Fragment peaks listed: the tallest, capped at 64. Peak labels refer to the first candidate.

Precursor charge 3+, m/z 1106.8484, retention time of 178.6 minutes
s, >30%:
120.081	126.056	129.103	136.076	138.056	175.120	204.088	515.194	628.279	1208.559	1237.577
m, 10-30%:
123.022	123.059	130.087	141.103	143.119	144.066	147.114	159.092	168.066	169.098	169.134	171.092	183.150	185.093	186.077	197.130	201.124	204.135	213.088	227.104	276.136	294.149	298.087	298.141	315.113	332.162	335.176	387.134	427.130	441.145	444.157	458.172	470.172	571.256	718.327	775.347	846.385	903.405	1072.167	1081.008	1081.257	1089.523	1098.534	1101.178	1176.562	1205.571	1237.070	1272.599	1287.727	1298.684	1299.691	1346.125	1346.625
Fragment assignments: 120.081 (imm. F); 129.103 (y1-H2O); 130.087 (y1-NH3); 136.076 (imm. Y); 147.114 (y1); 276.136 (y2-H2O); 294.149 (y2); 298.141 (internal PEA); 315.113 (b2); 332.162 (internal PSF); 444.157 (b3); 515.194 (b4); 628.279 (b5); 775.347 (b6); 903.405 (b7); 1176.562 (y21-CH4SO²⁺); 1208.559 (y21²⁺); 1272.599 (y22²⁺); 1346.125 (y23²⁺); 1346.625 (y23²⁺ iso1)
Best candidate: [+57.0215]-C[+57.0215]PEALFQPSFLGMESC[+57.0215]GIHETVYNSIM[+15.9949]K 0.35

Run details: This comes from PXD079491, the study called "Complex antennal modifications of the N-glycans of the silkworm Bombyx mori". The analysed material came from Bombyx mori. Silkworm proteins, HILIC-enriched and trypsin-digested in solution (or gel bands in-gel digested), run on an Ultimate 3000 nano-HPLC with PepMap precolumn and a Q Exactive HF by LC-MS/MS. Sample details: extract: HILIC glycopeptide enrichment, trypsin in-solution digest. Proteins were subjected to digestion with trypsin. The instrument in this experiment was Q Exactive HF; ions were fragmented by HCD.